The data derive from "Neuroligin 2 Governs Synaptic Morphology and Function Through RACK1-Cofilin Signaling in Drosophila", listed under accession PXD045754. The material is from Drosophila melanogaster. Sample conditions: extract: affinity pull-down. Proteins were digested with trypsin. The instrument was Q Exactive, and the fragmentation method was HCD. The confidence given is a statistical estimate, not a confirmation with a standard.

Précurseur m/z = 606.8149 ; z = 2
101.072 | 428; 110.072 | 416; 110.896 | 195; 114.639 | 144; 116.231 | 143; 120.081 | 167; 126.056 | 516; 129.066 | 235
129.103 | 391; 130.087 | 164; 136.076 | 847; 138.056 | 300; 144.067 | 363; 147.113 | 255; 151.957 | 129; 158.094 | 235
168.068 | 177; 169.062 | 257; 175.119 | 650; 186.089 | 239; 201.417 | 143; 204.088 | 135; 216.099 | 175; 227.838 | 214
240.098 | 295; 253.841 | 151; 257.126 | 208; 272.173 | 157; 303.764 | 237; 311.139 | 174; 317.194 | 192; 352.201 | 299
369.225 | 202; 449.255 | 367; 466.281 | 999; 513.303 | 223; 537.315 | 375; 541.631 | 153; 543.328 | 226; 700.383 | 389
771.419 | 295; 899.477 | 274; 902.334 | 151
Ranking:
1. GQQQAYAPPPR: highly likely
Modifications: none
Chemical formula: C53H81N17O16
Error: +8.7 ppm
Backbone bonds with an ion: 9 of 10
Protein match: Cuticular protein 97Eb (Cpr97Eb, Q9VB81)
Measured neutral mass: 1211.615 Da
Residues the ladder does not order: G1-Q2
Annotation:
101.07,immonium Q
136.08,immonium Y
158.09,a2
169.06,b2-NH3
175.12,y1
186.09,b2
257.13,int. QQ
272.17,y2
352.20,y3-NH3
369.23,y3
449.26,y4-NH3
466.28,y4
537.32,y5
700.38,y6
771.42,y7
899.48,y8